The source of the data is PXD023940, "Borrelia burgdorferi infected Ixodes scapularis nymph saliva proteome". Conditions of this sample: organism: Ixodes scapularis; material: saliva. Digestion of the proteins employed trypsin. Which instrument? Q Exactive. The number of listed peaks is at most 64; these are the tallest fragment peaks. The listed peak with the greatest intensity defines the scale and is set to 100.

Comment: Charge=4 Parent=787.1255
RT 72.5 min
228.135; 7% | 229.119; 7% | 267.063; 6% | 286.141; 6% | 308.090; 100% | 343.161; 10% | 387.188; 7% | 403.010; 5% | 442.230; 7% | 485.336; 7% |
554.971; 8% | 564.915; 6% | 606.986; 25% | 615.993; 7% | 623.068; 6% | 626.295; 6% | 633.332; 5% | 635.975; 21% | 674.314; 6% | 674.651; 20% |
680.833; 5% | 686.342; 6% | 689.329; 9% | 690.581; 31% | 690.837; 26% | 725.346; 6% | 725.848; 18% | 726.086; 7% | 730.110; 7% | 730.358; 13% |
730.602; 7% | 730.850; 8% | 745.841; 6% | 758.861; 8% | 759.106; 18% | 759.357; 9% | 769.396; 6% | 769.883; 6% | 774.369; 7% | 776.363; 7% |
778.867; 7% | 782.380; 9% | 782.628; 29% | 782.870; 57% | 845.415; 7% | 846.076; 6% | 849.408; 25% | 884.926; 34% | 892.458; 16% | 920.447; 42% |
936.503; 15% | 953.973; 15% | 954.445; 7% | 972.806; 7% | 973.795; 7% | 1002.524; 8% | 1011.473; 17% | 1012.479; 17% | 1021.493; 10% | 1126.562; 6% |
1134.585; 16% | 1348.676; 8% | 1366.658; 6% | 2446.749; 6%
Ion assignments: b2 = 229.119; b3 = 286.141; int. ENV = 343.161; b4 = 387.188; int. PEHYV = 626.295; y6 = 633.332; y17 3+ = 635.975; y18 3+ = 674.314; b12 2+ = 689.329; y27 4+ = 758.861; y27 4+ M+1 = 759.106; y27 4+ M+2 = 759.357; y14 2+ = 769.396; parent-H2O 4+ = 782.628; parent-NH3 4+ = 782.870; y15 2+ = 849.408; y16 2+ = 884.926; y24 3+ = 920.447; y8 = 936.503; y27 3+ = 1011.473; b9 = 1012.479; y12-NH3 = 1348.676
Putative peptide: LDGTPEHYVIN(deam)HAC(cam)ATSENVFRPFGQGK (high)
Modifications: deamidation on N11 and carbamidomethylation on C14
Monoisotopic mass: 3144.4723 Da
Error: +0.2 ppm
Bonds covered: 12 of 27
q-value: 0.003
Observed mass: 3144.473 Da
Stretches of unproven order: P5-V9, A15-V20, F21-R22, P23-K28